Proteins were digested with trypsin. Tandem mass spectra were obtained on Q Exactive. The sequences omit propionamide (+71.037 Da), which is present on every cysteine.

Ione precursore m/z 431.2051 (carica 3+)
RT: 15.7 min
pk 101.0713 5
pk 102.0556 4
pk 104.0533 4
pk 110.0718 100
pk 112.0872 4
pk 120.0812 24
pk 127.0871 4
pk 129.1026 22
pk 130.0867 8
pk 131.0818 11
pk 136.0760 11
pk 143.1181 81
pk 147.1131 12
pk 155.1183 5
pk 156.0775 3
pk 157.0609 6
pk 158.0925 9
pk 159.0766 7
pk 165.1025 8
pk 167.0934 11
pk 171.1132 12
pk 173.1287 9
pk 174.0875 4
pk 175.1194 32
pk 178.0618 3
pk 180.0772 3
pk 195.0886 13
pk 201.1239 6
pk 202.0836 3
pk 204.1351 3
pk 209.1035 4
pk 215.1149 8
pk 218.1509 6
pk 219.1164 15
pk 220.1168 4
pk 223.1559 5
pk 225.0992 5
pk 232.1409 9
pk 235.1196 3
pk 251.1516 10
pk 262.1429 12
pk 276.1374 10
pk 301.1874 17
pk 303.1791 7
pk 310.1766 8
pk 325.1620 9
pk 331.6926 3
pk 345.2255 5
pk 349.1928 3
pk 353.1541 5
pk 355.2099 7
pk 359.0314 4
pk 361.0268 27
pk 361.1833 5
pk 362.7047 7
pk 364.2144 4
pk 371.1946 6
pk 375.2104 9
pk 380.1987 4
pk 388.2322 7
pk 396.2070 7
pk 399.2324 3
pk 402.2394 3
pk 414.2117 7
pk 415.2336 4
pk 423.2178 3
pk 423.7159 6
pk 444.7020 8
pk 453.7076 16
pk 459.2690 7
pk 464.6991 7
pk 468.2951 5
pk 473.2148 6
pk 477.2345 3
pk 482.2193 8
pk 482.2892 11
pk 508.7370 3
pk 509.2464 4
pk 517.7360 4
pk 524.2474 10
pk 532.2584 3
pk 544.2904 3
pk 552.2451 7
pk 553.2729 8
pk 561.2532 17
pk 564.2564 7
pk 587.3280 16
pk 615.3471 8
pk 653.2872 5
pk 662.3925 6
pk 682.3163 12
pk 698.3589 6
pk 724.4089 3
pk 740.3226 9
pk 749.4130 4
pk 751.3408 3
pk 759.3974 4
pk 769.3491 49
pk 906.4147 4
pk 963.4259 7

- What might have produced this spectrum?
  GISAGHSENTYR
Certainty: 0.99

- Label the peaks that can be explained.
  {"immonium H": 110.0718, "a2": 143.1181, "y6": 769.3491, "y1": 175.1194, "y10^2+": 561.2532, "y7^2+": 453.7076, "int GH": 195.0886, "y5": 682.3163, "b2": 171.1132, "immonium Y": 136.0760, "int SA-CO": 131.0818, "int GH-CO": 167.0934, "int IS-CO": 173.1287, "y1-NH3": 158.0925, "y4": 553.2729, "y7-H2O^2+": 444.7020, "y8^2+": 482.2193, "int SA": 159.0766, "y8": 963.4259, "y10-H2O^2+": 552.2451, "y8-H2O^2+": 473.2148, "int IS": 201.1239, "int HS": 225.0992, "immonium R-NH3": 112.0872, "y9^2+": 517.7360, "y7": 906.4147, "y3^2+": 220.1168, "immonium E": 102.0556, "y6-H2O": 751.3408, "y9-H2O^2+": 508.7370}

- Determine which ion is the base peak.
  mz=110.0718; ion=immonium H; description=the immonium ion of histidine

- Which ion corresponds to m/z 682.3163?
  Ion: y5. m/z: 682.3163. Corresponds to the last 5 residues (ENTYR), charge 1+.